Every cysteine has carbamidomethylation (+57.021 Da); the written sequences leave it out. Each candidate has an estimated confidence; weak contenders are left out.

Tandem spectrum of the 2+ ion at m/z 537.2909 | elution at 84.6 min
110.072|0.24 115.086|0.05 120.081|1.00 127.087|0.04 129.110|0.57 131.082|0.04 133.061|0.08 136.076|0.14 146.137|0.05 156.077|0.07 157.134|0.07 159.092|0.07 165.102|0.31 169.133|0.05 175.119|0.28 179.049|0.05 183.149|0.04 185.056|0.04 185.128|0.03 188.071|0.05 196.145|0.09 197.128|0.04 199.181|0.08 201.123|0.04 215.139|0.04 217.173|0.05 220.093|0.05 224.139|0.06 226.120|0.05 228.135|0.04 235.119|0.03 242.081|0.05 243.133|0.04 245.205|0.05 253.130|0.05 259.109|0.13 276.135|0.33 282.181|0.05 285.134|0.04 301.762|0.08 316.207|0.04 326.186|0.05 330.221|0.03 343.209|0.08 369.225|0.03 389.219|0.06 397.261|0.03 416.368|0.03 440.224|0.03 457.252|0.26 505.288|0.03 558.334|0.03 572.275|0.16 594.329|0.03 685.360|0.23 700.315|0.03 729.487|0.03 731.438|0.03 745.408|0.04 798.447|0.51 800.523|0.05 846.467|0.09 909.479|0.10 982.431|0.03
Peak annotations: 120.08 [Imm-F], 798.45 [y7], 276.14 [b2], 175.12 [y1], 457.25 [y4], 685.36 [y6], 572.28 [y5], 259.11 [b2-NH3], 909.48 [y8-NH3], 343.21 [y3], 389.22 [b3], 326.19 [y3-NH3], 440.22 [y4-NH3]
Sequences that fit:
  FQLLDNPAR: 99%
PTMs: none
Theoretical neutral mass: 1072.5665 Da
Backbone bonds with an ion: 6 of 8
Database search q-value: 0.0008
Measured neutral mass: 1072.567 Da
Termini: one end was not made by the enzyme
Stretches of unproven order: F1-Q2, P7-A8

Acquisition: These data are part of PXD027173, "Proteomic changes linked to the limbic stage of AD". Origin (species): Homo sapiens. The sample: material: brain tissue, entorhinal cortex; clinical group: Alzheimer's disease (Braak stage III-IV); extract: NAS-d3 chemical acetylation, unenriched peptides (global proteome and acetylome). Enzyme: trypsin. Instrument: Q Exactive HF (fragmentation by HCD).